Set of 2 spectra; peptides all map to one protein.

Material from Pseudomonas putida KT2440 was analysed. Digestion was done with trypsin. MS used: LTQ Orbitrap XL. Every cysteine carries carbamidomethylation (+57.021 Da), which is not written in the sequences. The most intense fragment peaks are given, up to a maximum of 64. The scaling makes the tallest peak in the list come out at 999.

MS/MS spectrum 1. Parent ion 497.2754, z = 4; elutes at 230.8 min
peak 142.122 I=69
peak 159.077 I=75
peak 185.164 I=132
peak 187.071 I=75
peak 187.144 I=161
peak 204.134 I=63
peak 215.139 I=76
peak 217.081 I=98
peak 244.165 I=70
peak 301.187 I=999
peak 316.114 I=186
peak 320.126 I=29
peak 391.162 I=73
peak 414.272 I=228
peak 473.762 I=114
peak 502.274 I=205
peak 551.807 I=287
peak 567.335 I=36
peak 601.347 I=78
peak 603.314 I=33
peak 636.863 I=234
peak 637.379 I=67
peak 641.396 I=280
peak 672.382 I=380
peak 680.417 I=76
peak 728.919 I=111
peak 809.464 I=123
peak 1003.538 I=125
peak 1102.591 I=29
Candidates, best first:
* LTDAEIAAVVGHEIAHALR - 99%
Annotated peaks: 159.077 (internal DA-CO), 187.071 (internal DA), 187.144 (a2+), 215.139 (b2+), 217.081 (internal TD), 316.114 (internal DAE), 473.762 (y8++), 502.274 (y9++), 551.807 (y10++), 567.335 (y5+), 601.347 (y11++), 636.863 (y12++), 672.382 (y13++), 680.417 (y6+), 728.919 (y14++), 809.464 (y7+), 1003.538 (y9+), 1102.591 (y10+)
Probable second peptide in the scan: IVDFGAFVNILPGK, 3+, precursor 497.29. Ions: 204.134 (y2+), 301.187 (y3+), 414.272 (y4+), 603.314 (b6+), 641.396 (y6+)

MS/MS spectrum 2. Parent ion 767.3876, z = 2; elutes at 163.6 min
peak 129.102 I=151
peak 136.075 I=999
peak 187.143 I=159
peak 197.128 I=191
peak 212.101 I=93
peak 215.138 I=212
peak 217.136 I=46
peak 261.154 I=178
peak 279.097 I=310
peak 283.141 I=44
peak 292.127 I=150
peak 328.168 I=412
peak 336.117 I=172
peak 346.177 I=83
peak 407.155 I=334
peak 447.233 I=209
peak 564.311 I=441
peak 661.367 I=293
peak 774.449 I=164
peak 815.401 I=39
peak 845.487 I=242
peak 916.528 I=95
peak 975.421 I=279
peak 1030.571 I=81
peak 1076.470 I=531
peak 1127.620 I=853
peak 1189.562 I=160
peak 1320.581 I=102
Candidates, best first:
* AGYDPNAAITLWNK - 99%
Annotated peaks: 129.102 (y1-H2O+), 136.075 (immonium Y), 187.143 (internal IT-CO), 197.128 (internal IT-H2O), 212.101 (internal PN), 215.138 (internal IT), 261.154 (y2+), 279.097 (internal YD), 283.141 (internal PNA), 292.127 (b3+), 336.117 (internal GYD), 407.155 (b4+), 447.233 (y3+), 564.311 (y10++), 661.367 (y5+), 774.449 (y6+), 845.487 (y7+), 916.528 (y8+), 1030.571 (y9+), 1127.620 (y10+)

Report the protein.
Peptidase M48 domain-containing protein (PP_0759, Q88PT9).

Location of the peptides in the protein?
LTDAEIAAVVGHEIAHALR (140-158), AGYDPNAAITLWNK (223-236).

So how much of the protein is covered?
In residues: 33 of 279, or 12%.